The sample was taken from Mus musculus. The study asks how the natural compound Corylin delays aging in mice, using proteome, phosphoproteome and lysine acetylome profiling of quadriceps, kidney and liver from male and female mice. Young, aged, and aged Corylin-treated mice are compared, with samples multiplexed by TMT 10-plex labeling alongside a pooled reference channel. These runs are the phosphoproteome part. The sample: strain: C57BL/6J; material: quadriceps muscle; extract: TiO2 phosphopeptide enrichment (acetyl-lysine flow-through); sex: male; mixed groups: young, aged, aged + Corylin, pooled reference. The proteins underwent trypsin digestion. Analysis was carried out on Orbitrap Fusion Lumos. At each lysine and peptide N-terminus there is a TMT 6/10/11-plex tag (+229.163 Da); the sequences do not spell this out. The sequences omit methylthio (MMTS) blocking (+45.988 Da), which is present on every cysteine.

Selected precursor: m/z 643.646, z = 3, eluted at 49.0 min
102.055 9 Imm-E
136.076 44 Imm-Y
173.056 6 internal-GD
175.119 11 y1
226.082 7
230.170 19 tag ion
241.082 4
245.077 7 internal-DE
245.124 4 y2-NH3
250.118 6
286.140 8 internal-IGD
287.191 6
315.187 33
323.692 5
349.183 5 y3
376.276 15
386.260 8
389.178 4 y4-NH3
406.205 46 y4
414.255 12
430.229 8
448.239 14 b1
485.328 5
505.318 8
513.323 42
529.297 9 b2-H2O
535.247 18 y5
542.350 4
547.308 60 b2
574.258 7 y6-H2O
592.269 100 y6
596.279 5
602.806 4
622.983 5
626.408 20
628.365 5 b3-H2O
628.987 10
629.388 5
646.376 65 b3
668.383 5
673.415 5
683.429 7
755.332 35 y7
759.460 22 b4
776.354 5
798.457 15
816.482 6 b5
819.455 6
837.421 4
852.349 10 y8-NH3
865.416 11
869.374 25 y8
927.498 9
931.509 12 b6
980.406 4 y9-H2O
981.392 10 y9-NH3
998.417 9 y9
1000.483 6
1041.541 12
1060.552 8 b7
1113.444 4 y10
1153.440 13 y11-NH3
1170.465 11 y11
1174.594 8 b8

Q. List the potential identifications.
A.
1. W(diox)VVIGDENYGEGSSR (strong, 90%)